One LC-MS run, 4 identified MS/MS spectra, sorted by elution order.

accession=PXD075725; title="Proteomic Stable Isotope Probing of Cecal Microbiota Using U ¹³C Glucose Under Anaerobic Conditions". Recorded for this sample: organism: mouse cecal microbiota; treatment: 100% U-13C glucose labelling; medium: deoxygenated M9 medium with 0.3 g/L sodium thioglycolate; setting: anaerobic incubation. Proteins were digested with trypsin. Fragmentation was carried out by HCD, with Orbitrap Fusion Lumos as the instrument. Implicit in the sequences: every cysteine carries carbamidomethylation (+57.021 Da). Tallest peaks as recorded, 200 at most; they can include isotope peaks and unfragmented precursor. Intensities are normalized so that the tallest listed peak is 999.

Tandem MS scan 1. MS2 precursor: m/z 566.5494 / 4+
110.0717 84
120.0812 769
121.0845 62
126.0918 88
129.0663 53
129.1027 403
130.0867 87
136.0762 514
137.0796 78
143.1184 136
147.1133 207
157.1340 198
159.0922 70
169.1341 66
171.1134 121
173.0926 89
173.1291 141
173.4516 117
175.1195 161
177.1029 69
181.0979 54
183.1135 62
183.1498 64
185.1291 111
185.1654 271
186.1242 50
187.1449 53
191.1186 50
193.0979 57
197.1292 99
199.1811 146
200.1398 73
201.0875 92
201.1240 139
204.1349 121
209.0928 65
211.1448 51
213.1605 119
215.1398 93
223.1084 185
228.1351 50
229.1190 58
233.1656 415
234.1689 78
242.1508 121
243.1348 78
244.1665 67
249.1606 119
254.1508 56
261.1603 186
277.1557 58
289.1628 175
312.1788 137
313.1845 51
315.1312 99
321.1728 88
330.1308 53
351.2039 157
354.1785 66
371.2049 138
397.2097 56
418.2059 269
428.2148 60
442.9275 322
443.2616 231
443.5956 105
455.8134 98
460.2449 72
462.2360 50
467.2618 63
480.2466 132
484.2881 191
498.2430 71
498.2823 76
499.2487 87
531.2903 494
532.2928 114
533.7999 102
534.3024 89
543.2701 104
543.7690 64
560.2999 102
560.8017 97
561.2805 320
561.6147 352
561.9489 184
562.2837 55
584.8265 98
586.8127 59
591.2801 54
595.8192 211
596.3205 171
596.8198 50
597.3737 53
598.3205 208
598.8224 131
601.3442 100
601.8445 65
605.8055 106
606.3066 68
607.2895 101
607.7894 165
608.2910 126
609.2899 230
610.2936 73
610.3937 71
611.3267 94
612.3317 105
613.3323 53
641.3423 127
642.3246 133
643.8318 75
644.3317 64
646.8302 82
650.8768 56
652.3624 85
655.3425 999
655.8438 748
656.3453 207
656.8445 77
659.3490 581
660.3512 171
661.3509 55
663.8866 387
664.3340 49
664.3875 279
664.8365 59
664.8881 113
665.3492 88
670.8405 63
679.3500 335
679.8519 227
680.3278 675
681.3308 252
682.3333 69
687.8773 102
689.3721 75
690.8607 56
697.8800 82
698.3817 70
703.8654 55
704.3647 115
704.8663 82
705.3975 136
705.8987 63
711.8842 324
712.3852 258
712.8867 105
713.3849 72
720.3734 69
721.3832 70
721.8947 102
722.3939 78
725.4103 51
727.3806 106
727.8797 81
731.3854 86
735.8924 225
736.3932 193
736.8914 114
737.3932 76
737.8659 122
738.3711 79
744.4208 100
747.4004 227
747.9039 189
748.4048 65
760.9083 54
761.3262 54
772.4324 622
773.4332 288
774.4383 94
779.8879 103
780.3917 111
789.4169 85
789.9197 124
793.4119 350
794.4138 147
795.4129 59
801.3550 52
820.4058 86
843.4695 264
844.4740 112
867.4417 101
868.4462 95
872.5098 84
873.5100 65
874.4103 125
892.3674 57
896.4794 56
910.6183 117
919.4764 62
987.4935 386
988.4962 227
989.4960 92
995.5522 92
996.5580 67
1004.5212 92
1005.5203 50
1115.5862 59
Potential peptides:
#1 AGMTREDLLKGNALIAEEFGK (confidence 0.99)
Calculated mass: 2262.1678 Da
Intensity explained: 25%
Bond coverage: 16 of 20
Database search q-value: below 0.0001
Ion assignments: y1 (147.1133) | y2 (204.1349) | y3 (351.2039) | y4 (480.2466) | y5 (609.2899) | y6 (680.3278) | y7 (793.4119) | y7++ (397.2097) | y20+++ (731.3854) | b2 (129.0663) | b7 (761.3262) | b8 (874.4103) | b9 (987.4935) | b10 (1115.5862) | b11++ (586.8127) | b12++ (643.8318) | b13++ (679.3500) | b14++ (735.8924) | y1-H2O (129.1027) | y1-NH3 (130.0867) | y2-H2O (186.1242) | y4-H2O (462.2360) | y5-H2O (591.2801) | b5-H2O (499.2487) | b13-NH3++ (670.8405) | b14-NH3++ (727.3806) | int. AEE (330.1308) | int. KGNA (371.2049) | immonium F (120.0812) | immonium F iso1 (121.0845) | y5 iso1 (610.2936) | b12++ iso1 (644.3317) | b13++ iso1 (679.8519) | y6 iso1 (681.3308) | y6 iso2 (682.3333) | b14-NH3++ iso1 (727.8797) | b14++ iso1 (736.3932) | b14++ iso2 (736.8914) | b14++ iso3 (737.3932) | y7 iso1 (794.4138) | y7 iso2 (795.4129) | b9 iso1 (988.4962) | b9 iso2 (989.4960)
Probable second peptide in the scan: KPDKDAQLVAENIALQLENR [z=4] - y1 (175.1195) | y2 (289.1628) | y3 (418.2059) | y4 (531.2903) | b6 (655.3425) | y5 (659.3490) | y6 (772.4324) | y7 (843.4695) | b9 (995.5522)

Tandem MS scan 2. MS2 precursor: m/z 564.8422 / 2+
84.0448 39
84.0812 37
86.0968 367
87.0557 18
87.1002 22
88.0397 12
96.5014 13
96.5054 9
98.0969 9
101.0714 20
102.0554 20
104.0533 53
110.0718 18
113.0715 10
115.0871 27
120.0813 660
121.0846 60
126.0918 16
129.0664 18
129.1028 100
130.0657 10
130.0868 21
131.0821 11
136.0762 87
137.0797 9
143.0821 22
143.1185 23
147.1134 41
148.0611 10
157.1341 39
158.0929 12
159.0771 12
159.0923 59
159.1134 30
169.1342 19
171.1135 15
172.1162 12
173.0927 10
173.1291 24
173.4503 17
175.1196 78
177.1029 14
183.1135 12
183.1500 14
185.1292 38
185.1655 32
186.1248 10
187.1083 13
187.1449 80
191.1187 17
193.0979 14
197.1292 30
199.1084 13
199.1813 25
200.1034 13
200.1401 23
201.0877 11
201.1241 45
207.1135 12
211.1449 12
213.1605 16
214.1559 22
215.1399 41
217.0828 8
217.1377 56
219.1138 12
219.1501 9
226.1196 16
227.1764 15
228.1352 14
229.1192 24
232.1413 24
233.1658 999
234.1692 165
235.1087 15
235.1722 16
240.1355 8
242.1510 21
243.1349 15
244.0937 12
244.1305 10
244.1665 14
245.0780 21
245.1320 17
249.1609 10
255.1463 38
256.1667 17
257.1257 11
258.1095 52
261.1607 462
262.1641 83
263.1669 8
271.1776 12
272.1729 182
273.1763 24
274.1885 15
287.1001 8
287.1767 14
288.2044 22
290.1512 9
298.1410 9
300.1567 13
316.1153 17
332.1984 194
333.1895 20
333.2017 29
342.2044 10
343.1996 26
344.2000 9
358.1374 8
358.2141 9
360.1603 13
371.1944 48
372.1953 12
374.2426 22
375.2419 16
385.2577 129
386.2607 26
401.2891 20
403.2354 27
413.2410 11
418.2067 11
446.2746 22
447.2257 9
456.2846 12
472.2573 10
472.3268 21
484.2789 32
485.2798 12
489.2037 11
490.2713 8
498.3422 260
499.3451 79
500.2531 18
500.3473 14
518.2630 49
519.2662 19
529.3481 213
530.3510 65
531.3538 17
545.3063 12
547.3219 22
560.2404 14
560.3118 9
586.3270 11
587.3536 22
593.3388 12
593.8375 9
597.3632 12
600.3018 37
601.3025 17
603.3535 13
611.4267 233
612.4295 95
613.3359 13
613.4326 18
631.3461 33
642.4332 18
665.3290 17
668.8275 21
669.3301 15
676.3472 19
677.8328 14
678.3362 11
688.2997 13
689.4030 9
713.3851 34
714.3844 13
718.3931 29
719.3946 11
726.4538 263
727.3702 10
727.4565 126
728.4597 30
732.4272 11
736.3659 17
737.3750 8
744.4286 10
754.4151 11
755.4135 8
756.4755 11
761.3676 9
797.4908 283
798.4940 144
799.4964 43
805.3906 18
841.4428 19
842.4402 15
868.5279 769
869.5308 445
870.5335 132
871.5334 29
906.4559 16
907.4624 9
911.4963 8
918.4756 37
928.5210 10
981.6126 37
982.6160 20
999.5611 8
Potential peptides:
#1 FLAADIIIPR (confidence 0.99)
Calculated mass: 1127.6703 Da
Intensity explained: 72%
Bond coverage: 9 of 9
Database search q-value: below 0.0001
Ion assignments: y1 (175.1196) | y2 (272.1729) | y3 (385.2577) | y4 (498.3422) | y5 (611.4267) | y6 (726.4538) | y7 (797.4908) | y8 (868.5279) | y9 (981.6126) | b2 (261.1607) | b3 (332.1984) | b4 (403.2354) | b5 (518.2630) | b6 (631.3461) | b7 (744.4286) | y1-NH3 (158.0929) | y2-NH3 (255.1463) | b5-H2O (500.2531) | b6-H2O (613.3359) | a2 (233.1658) | a4 (375.2419) | a5 (490.2713) | a6 (603.3535) | int. AA-CO (115.0871) | int. AA (143.0821) | int. LA-CO (157.1341) | int. IP-CO (183.1500) | int. LA (185.1292) | int. II-CO (199.1813) | int. DI-CO (201.1241) | int. IP (211.1449) | int. II (227.1764) | int. DI (229.1192) | int. LAA (256.1667) | int. AAD (258.1095) | int. ADI (300.1567) | int. DII (342.2044) | int. LAAD (371.1944) | int. ADII (413.2410) | immonium L/I (86.0968) | immonium D (88.0397) | immonium F (120.0813) | immonium L/I iso1 (87.1002) | immonium F iso1 (121.0846) | a2 iso1 (234.1692) | a2 iso2 (235.1722) | b2 iso1 (262.1641) | b2 iso2 (263.1669) | y2 iso1 (273.1763) | b3 iso1 (333.2017) | int. LAAD iso1 (372.1953) | y3 iso1 (386.2607) | y4 iso1 (499.3451) | y4 iso2 (500.3473) | b5 iso1 (519.2662) | y5 iso1 (612.4295) | y5 iso2 (613.4326) | y6 iso1 (727.4565) | y6 iso2 (728.4597) | y7 iso1 (798.4940) | y7 iso2 (799.4964) | y8 iso1 (869.5308) | y8 iso2 (870.5335) | y8 iso3 (871.5334) | y9 iso1 (982.6160)

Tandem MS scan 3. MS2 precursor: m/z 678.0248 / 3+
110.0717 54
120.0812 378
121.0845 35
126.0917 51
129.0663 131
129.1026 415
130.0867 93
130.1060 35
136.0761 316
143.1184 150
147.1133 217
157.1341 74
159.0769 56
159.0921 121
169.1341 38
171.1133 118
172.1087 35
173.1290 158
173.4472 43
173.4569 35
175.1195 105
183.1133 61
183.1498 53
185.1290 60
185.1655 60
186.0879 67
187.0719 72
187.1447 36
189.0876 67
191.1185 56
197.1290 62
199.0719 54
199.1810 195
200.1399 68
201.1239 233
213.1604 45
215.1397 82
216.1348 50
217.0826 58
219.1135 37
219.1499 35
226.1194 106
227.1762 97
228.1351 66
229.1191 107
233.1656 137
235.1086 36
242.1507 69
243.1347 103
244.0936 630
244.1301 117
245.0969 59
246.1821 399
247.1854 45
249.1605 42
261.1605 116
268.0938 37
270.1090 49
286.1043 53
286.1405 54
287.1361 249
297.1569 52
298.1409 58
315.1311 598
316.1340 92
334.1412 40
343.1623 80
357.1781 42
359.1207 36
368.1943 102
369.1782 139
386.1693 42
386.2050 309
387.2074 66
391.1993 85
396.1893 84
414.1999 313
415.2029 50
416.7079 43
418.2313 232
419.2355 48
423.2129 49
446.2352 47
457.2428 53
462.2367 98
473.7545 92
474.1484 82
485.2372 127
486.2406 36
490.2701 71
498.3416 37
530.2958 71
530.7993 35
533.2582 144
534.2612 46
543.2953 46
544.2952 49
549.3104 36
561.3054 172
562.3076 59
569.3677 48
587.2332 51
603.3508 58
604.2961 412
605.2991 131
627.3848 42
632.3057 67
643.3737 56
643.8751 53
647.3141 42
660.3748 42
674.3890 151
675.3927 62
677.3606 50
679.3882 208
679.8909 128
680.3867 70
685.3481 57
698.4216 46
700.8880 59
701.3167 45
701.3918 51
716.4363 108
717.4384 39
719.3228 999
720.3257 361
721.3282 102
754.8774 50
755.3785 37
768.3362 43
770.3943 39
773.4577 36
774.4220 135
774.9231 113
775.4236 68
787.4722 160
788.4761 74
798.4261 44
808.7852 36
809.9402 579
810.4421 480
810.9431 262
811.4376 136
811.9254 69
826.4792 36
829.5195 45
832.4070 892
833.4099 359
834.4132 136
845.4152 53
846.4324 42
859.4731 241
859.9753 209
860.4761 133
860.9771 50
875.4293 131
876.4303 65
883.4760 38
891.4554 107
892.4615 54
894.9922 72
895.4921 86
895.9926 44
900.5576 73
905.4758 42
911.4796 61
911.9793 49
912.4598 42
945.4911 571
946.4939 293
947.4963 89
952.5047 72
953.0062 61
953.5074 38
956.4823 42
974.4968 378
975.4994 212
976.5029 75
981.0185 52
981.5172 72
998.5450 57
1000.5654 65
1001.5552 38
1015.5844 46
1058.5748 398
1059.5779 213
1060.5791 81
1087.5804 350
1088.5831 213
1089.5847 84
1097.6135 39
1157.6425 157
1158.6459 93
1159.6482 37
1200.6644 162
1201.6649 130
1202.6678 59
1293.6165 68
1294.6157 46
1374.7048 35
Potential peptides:
#1 AGDAVAFDKVLLLDADGDVK (confidence 0.99)
Calculated mass: 2031.0524 Da
Intensity explained: 73%
Bond coverage: 18 of 19
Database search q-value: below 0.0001
Ion assignments: y1 (147.1133) | y2 (246.1821) | y4 (418.2313) | y5 (533.2582) | y6 (604.2961) | y7 (719.3228) | y8 (832.4070) | y8++ (416.7079) | y9 (945.4911) | y10 (1058.5748) | y11 (1157.6425) | y12++ (643.3737) | y13++ (700.8880) | y14++ (774.4220) | y15++ (809.9402) | y16++ (859.4731) | y17++ (894.9922) | y18++ (952.5047) | y19++ (981.0185) | b2 (129.0663) | b3 (244.0936) | b4 (315.1311) | b5 (414.1999) | b6 (485.2372) | b7 (632.3057) | b9 (875.4293) | b10 (974.4968) | b11 (1087.5804) | b11++ (544.2952) | b12 (1200.6644) | y1-H2O (129.1026) | y1-NH3 (130.0867) | y7-H2O (701.3167) | b5-H2O (396.1893) | b10-H2O (956.4823) | a4 (287.1361) | a5 (386.2050) | a6 (457.2428) | int. AV-CO (143.1184) | int. DA-CO (159.0769) | int. AV (171.1133) | int. VL-CO (185.1655) | int. DA (187.0719) | int. AF-CO (191.1185) | int. LL-CO (199.1810) | int. LD-CO (201.1239) | int. VL (213.1604) | int. DK-CO (216.1348) | int. AF (219.1135) | int. LL (227.1762) | int. LD (229.1191) | int. AVA (242.1507) | int. DK (244.1301) | int. DAV (286.1405) | int. AFD (334.1412) | int. GDAV (343.1623) | int. DAVA (357.1781) | int. DADG (359.1207) | int. FDK (391.1993) | int. AFDK (462.2367) | int. FDKV (490.2701) | immonium F (120.0812) | immonium F iso1 (121.0845) | y1-H2O iso1 (130.1060) | b3 iso1 (245.0969) | y2 iso1 (247.1854) | b4 iso1 (316.1340) | a5 iso1 (387.2074) | b5 iso1 (415.2029) | y4 iso1 (419.2355) | b6 iso1 (486.2406) | y5 iso1 (534.2612) | y6 iso1 (605.2991) | y12++ iso1 (643.8751) | y13++ iso1 (701.3918) | y7 iso1 (720.3257) | y7 iso2 (721.3282) | y14++ iso1 (774.9231) | y14++ iso2 (775.4236) | y15++ iso1 (810.4421) | y15++ iso2 (810.9431) | y15++ iso3 (811.4376) | y8 iso1 (833.4099) | y8 iso2 (834.4132) | y16++ iso1 (859.9753) | y16++ iso2 (860.4761) | y16++ iso3 (860.9771) | b9 iso1 (876.4303) | y17++ iso1 (895.4921) | y17++ iso2 (895.9926) | y9 iso1 (946.4939) | y9 iso2 (947.4963) | y18++ iso1 (953.0062) | y18++ iso2 (953.5074) | b10 iso1 (975.4994) | b10 iso2 (976.5029) | y19++ iso1 (981.5172) | y10 iso1 (1059.5779) | y10 iso2 (1060.5791) | b11 iso1 (1088.5831) | b11 iso2 (1089.5847) | y11 iso1 (1158.6459) | y11 iso2 (1159.6482) | b12 iso1 (1201.6649) | b12 iso2 (1202.6678)

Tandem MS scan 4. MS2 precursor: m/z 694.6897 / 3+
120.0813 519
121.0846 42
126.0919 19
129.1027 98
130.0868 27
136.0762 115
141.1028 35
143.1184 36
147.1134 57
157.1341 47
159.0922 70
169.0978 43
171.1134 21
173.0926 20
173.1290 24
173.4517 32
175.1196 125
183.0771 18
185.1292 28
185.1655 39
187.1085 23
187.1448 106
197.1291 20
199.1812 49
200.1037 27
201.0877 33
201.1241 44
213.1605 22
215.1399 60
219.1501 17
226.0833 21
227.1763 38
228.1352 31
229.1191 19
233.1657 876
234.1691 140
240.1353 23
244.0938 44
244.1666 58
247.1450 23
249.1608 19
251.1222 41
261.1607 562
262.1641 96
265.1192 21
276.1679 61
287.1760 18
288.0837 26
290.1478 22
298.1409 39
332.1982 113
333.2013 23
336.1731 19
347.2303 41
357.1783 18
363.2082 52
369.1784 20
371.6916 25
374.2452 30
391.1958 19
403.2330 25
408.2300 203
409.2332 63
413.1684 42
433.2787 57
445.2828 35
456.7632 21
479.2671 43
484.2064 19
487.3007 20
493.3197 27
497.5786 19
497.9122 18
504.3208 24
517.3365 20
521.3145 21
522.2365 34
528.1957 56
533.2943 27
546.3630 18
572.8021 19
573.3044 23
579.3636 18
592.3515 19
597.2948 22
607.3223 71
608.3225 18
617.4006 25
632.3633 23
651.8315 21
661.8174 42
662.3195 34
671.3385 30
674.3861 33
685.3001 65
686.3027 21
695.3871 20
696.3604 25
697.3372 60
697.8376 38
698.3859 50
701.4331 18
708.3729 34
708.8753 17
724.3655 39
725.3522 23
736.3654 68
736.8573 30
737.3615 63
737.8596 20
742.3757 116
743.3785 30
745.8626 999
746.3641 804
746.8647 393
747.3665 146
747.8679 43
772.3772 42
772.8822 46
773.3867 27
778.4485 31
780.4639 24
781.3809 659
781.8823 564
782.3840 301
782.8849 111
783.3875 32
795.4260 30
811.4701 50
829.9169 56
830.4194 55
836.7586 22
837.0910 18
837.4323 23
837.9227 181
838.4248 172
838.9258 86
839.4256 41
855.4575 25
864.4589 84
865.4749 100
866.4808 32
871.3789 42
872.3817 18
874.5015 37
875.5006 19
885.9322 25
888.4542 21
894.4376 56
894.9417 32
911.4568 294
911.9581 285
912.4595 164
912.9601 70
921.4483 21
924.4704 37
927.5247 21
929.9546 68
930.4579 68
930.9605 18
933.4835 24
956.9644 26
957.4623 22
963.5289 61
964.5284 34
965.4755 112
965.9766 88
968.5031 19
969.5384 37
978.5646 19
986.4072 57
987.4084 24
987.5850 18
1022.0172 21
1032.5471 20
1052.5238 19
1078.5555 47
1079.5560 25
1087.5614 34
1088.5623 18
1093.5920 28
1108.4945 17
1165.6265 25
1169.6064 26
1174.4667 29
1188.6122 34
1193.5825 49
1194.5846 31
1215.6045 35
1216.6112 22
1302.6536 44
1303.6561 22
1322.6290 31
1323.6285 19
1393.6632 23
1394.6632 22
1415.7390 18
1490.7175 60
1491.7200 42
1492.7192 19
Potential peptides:
#1 FLFIAPAEDDVKEGFIDR (confidence 0.99)
Calculated mass: 2081.0470 Da
Intensity explained: 69%
Bond coverage: 15 of 17
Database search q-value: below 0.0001
Ion assignments: y1 (175.1196) | y2 (290.1478) | y3 (403.2330) | y5 (607.3223) | y6 (736.3654) | y7 (864.4589) | y8 (963.5289) | y9 (1078.5555) | y10 (1193.5825) | y10++ (597.2948) | y11 (1322.6290) | y11++ (661.8174) | y12 (1393.6632) | y12++ (697.3372) | y13 (1490.7175) | y13++ (745.8626) | y14++ (781.3809) | y15++ (837.9227) | y16++ (911.4568) | b2 (261.1607) | b3 (408.2300) | b4 (521.3145) | b5 (592.3515) | y13-H2O++ (736.8573) | y14-H2O++ (772.3772) | b16-NH3++ (888.4542) | a2 (233.1657) | a4 (493.3197) | int. AP-CO (141.1028) | int. IA-CO (157.1341) | int. AP (169.0978) | int. AE-CO (173.0926) | int. AE-H2O (183.0771) | int. IA (185.1292) | int. AE (201.0877) | int. ID-CO (201.1241) | int. ID (229.1191) | int. APA (240.1353) | int. PAE (298.1409) | int. FIA (332.1982) | int. APAE (369.1784) | int. LFI (374.2452) | int. PAED (413.1684) | int. LFIA (445.2828) | int. PAEDD (528.1957) | immonium F (120.0813) | immonium F iso1 (121.0846) | a2 iso1 (234.1691) | b2 iso1 (262.1641) | int. FIA iso1 (333.2013) | b3 iso1 (409.2332) | y5 iso1 (608.3225) | y11++ iso1 (662.3195) | y12++ iso1 (697.8376) | y13++ iso1 (746.3641) | y13++ iso2 (746.8647) | y13++ iso3 (747.3665) | y14-H2O++ iso1 (772.8822) | y14-H2O++ iso2 (773.3867) | y14++ iso1 (781.8823) | y14++ iso2 (782.3840) | y14++ iso3 (782.8849) | y15++ iso1 (838.4248) | y15++ iso2 (838.9258) | y15++ iso3 (839.4256) | y16++ iso1 (911.9581) | y16++ iso2 (912.4595) | y16++ iso3 (912.9601) | y8 iso1 (964.5284) | y9 iso1 (1079.5560) | y10 iso1 (1194.5846) | y11 iso1 (1323.6285) | y12 iso1 (1394.6632) | y13 iso1 (1491.7200) | y13 iso2 (1492.7192)